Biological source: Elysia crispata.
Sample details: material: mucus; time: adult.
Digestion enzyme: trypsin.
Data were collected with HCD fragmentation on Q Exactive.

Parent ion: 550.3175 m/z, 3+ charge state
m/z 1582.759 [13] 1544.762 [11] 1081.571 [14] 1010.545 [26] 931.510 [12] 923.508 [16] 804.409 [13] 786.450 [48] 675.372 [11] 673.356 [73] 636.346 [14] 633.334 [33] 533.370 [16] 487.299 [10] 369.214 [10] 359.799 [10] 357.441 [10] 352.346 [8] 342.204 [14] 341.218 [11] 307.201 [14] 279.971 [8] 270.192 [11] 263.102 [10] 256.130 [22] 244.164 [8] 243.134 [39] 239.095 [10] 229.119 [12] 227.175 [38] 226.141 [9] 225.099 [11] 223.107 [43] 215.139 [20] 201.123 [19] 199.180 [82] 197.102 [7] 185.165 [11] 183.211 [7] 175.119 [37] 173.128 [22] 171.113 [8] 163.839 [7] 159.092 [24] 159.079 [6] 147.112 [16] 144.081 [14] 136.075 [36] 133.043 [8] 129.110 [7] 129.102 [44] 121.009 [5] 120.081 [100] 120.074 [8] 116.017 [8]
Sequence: LILEVASHLGENVVR (very high, 99%)
Molecular formula: C73H125N21O22; Calculated mass: 1647.9308 Da; Precursor mass error: -0.1 ppm; Matched intensity: 32%; Cleavages seen: 8 of 14; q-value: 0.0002; Neutral mass: 1647.931 Da
Fragment ions:
* 175.12 = y1
* 199.18 = a2
* 227.18 = b2
* 342.20 = internal-LEV
* 487.30 = y4
* 673.36 = y6
* 786.45 = y7
* 923.51 = y8
* 1010.55 = y9
* 1081.57 = y10